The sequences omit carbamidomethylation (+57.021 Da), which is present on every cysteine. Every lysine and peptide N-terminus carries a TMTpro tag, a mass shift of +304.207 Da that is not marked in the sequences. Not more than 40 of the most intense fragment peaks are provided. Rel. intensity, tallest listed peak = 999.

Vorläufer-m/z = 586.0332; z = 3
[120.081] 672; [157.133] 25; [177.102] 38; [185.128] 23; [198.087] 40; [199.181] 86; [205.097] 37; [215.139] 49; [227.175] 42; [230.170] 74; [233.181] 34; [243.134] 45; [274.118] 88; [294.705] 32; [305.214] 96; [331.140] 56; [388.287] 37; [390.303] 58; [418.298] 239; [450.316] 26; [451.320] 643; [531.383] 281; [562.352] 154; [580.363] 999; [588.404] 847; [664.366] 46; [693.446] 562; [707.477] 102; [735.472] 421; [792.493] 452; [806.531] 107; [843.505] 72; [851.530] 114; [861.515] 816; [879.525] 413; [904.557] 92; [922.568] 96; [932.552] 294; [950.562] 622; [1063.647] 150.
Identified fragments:
y1 451.320
y2 580.363
y3 693.446
y4 806.531
b1 418.298
b2 531.383
b3 588.404
b4 735.472
b5 792.493
b6 879.525
b7 950.562
b8 1063.647
y2-18 562.352
b6-18 861.515
b7-18 932.552
a1 390.303
a4 707.477
a6 851.530
a7 922.568
int(AL-28) 157.133
int(GF-28) 177.102
int(AL) 185.128
int(LL-28) 199.181
int(GF) 205.097
int(LE-28) 215.139
int(LL) 227.175
int(LE) 243.134
imm F 120.081
cleaved tag 305.214
Call: LLGFGSALLEK (confidence 99%)
Mods: only the fixed ones
Molecular formula: C70[13C]14H140N14[15N]4O21
Monoisotopic mass: 1755.0792 Da
Error: -0.8 ppm
Species: Python bivittatus
Order taken from the database: none

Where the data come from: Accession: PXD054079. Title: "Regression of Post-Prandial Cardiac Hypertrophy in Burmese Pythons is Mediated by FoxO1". Species sampled: Python bivittatus. Sample details: material: heart ventricle tissue; mixed: pooled feeding timepoints (TMT multiplex). Protease used: trypsin. Instrument = Q Exactive HF-X. Note that fragments of known charge are reported as if singly charged.